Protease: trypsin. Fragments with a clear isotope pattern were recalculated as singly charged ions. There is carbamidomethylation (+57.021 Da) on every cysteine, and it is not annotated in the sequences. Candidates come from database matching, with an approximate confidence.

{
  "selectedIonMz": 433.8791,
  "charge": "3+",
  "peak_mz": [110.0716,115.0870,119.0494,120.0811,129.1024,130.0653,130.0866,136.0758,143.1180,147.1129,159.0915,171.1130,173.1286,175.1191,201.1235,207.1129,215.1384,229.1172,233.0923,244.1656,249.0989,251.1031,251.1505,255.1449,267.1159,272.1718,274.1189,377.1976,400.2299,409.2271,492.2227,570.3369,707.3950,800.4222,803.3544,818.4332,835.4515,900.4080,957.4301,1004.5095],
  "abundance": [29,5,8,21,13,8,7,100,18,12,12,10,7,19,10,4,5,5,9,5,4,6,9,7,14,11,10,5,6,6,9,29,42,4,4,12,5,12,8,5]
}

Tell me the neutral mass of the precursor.
From (m/z − 1.00728) × 3 we get 1298.615 Da.

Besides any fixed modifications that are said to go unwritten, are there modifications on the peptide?
No modifications to list.

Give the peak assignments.
- 175.1191: y1
- 272.1718: y2
- 400.2299: y3
- 570.3369: y5
- 707.3950: y6
- 835.4515: y7
- 900.4080: b7
- 255.1449: y2-NH3
- 818.4332: y7-NH3
- 1004.5095: y8-NH3
- 251.1031: a2
- 143.1180: int(GI-CO)
- 171.1130: int(GI)
- 110.0716: imm(H)
- 136.0758: imm(Y)
- 159.0915: imm(W)

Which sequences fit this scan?
* YDWQHGIQPR (prob. 0.99)

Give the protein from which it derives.
Alkylated DNA repair protein alkB homolog 8 (LOC118263392, A0A9R0F4A7, Spodoptera frugiperda), residues 273 to 282; it is shared, with other genes numbering 1.

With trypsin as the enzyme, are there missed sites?
Count: 0.